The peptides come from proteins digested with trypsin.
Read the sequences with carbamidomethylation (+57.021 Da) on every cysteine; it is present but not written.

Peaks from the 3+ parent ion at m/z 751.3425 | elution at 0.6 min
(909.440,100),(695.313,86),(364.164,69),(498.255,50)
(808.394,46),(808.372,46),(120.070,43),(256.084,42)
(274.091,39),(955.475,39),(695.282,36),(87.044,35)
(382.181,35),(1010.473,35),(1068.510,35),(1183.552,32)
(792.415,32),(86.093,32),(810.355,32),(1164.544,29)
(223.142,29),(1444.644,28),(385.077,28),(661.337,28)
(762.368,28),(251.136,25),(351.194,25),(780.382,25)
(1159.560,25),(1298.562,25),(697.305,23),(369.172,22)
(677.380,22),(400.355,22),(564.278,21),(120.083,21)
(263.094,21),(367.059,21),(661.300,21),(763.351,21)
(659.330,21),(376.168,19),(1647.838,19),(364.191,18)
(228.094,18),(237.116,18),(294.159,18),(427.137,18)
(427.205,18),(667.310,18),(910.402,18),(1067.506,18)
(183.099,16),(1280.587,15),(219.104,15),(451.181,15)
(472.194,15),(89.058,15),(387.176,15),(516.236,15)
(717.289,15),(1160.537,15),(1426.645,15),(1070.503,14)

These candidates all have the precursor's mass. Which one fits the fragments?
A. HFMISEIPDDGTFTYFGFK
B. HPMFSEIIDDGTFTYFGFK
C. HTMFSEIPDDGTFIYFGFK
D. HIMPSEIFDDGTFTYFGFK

D, which is HIMPSEIFDDGTFTYFGFK.

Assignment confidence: 99%
Annotation: 86.093 imm(L/I), 120.083 imm(F), 351.194 y3, 364.191 b3-H2O, 382.181 b3, 498.255 y4, 661.337 y5, 667.310 a6, 695.313 b6, 762.368 y6, 808.394 b7, 909.440 y7, 955.475 b8, 1010.473 y8, 1067.506 y9, 1070.503 b9, 1164.544 y10-H2O, 1280.587 y11-NH3, 1426.645 y12-H2O, 1444.644 y12